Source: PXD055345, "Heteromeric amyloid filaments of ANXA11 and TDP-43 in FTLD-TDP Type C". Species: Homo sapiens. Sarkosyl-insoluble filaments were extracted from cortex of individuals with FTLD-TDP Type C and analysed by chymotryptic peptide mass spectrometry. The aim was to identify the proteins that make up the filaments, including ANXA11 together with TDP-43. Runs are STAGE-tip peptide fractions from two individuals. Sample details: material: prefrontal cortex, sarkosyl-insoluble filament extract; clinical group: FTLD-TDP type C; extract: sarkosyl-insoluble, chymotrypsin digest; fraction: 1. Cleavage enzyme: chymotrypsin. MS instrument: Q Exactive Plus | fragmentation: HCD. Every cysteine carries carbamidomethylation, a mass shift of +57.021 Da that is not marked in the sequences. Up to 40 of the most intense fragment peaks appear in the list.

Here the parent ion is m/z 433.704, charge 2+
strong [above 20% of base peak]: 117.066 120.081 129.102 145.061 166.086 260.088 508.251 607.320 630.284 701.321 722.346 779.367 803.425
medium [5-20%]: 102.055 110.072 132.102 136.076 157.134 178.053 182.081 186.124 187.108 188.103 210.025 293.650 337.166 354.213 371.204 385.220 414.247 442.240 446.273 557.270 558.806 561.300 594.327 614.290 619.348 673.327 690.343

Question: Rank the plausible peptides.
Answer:
#1 SGDVRDAF 0.99

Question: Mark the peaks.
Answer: a2 117.066; imm. F 120.081; b2 145.061; y1 166.086; b3 260.088; internal DVR 371.204; internal VRDA 442.240; y4 508.251; y5 607.320; b6 630.284; a7 673.327; b7 701.321; y6 722.346; y7 779.367

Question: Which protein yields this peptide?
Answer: Annexin A6 (ANXA6, P08133), residues 583 to 590.

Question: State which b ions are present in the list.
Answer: b2, b3, b6 and b7.